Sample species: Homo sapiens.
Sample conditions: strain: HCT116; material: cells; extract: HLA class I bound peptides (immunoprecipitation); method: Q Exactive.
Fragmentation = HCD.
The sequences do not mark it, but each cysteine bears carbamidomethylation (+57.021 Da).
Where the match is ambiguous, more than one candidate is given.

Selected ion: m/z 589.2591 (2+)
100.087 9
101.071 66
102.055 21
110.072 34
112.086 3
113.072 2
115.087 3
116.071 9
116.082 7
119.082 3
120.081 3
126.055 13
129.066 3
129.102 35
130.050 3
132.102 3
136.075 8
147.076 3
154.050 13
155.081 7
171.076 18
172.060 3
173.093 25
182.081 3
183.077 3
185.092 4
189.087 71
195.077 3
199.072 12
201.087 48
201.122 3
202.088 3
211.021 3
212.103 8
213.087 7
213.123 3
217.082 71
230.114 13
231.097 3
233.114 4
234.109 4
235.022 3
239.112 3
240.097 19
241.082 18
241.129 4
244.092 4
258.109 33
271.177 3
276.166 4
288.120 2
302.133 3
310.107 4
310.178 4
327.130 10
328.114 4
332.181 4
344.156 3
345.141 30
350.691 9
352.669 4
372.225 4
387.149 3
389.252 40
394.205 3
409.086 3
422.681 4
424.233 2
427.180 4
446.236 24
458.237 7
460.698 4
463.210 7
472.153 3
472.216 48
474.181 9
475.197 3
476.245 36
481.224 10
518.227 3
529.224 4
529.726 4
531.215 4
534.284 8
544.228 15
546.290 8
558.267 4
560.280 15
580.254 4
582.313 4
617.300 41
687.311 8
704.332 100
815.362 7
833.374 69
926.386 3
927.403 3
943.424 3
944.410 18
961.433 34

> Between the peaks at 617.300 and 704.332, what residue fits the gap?
Observed 87.032, residue mass 87.032, matched to serine (S).

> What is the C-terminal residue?
V = valine.

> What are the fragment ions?
233.114 = y(2), 446.236 = y(4), 560.280 = y(5), 617.300 = y(6), 704.332 = y(7), 352.669 = y(7)++, 833.374 = y(8), 961.433 = y(9), 481.224 = y(9)++, 217.082 = b(2), 345.141 = b(3), 474.181 = b(4), 687.311 = y(7)-NH3, 344.156 = y(7)-NH3++, 815.362 = y(8)-H2O, 943.424 = y(9)-H2O, 944.410 = y(9)-NH3, 472.216 = y(9)-H2O++, 199.072 = b(2)-H2O, 327.130 = b(3)-H2O, 328.114 = b(3)-NH3, 189.087 = a(2), 580.254 = precursor-H2O++, 230.114 = int(EQ-CO), 240.097 = int(EQ-H2O), 258.109 = int(EQ), 387.149 = int(EQE), 101.071 = immonium Q, 102.055 = immonium E, 112.086 = immonium R-NH3

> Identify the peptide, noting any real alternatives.
SEQESGNGRDV (firm)

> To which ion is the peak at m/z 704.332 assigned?
Identity of m/z 704.332: y(7) - the last 7 residues (SGNGRDV), charge 1+.

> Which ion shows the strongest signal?
The peak at m/z 704.332 is the ion y(7), which here means the last 7 residues (SGNGRDV), charge 1+.

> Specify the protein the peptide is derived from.
Transformation/transcription domain-associated protein (TRRAP, Q9Y4A5), residues 434 to 444.